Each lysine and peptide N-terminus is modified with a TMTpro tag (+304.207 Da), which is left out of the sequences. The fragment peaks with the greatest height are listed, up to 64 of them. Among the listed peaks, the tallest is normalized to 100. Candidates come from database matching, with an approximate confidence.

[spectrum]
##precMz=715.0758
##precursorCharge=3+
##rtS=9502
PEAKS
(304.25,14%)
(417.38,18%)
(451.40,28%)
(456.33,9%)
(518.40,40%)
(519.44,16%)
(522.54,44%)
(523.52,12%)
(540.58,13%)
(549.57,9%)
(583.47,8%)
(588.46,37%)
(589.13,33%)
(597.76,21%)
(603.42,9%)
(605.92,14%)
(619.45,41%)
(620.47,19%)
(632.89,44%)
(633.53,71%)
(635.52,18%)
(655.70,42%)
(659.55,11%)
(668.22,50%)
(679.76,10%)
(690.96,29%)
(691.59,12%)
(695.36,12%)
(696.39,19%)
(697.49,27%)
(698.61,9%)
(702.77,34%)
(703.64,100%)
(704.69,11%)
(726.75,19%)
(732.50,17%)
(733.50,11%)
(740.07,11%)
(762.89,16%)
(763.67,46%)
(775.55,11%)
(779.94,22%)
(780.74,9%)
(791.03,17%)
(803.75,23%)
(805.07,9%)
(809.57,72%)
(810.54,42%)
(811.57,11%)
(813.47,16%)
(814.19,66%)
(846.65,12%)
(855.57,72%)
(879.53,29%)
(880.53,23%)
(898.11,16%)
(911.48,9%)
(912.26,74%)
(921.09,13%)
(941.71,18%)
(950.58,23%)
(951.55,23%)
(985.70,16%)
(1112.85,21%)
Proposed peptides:
#1 MIFIPSSIAFLTTLER | 99%
Mass error: -1.3 ppm
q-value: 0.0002
Neutral mass: 2142.206 Da
Fragment assignments: 304.25 is y2, 417.38 is y3, 518.40 is y4, 519.44 is y4 iso1, 588.46 is b8-H2O++, 597.76 is b8++, 619.45 is y5, 620.47 is y5 iso1, 632.89 is b9++, 668.22 is y12++, 696.39 is b3, 697.49 is b10-H2O++, 732.50 is y6, 809.57 is b4, 810.54 is b4 iso1, 813.47 is b12++, 879.53 is y7, 950.58 is y8

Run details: The sample was prepared from Homo sapiens. HEK293T cells were subjected to Torin1 treatment or withdrawal of single amino acids, and newly synthesized proteins were labelled with azidohomoalanine, enriched on streptavidin and quantified by TMTpro 16plex. Recorded for this sample: strain: HEK293T; material: cultured cells; extract: AHA-labelled newly synthesized proteins, streptavidin enrichment. The proteins were cleaved with trypsin. Which instrument and fragmentation? Orbitrap Fusion Lumos and CID. Expect fragment mass errors of up to 0.5 m/z.